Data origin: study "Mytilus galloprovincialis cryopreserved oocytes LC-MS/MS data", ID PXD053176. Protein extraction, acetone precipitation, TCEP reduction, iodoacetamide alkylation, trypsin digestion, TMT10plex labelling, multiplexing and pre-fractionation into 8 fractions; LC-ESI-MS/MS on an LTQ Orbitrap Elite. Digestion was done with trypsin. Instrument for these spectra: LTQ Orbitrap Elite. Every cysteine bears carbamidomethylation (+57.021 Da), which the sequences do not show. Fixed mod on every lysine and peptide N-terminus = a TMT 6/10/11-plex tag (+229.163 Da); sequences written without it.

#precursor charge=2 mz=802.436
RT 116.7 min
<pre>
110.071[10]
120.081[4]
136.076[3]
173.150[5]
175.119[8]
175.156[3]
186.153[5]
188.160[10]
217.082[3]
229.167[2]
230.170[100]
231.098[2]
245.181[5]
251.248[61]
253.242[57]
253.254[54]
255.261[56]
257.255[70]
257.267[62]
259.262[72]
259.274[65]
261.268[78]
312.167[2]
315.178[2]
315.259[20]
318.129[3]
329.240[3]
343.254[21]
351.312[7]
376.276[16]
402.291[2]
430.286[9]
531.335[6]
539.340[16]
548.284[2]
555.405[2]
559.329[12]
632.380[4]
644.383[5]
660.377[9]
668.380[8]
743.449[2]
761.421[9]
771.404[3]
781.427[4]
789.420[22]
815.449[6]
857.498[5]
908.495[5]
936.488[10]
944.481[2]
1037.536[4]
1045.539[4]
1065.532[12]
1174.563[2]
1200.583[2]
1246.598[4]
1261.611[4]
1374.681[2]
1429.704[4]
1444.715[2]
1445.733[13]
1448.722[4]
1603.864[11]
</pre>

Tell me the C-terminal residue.
Lysine, i.e. K.

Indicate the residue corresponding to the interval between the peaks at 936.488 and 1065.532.
The gap equals 129.044 and corresponds to glutamate (E), which has a residue mass of 129.043.

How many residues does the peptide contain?
Residues: 9.

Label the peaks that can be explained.
230.170: cleaved tag, 789.420: b5, 343.254: b1, 315.259: a1, 376.276: y1, 539.340: y2, 559.329: b3, 1065.532: b7, 1603.864: parent, 936.488: b6, 660.377: b4, 430.286: b2, 761.421: a5, 668.380: y3, 531.335: a3, 815.449: y4, 908.495: a6, 120.081: F immonium, 1045.539: y6, 1037.536: a7, 632.380: a4, 1261.611: y8, 136.076: Y immonium, 771.404: b5-H2O, 402.291: a2

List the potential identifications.
LSETEFEYK, very strong, 99%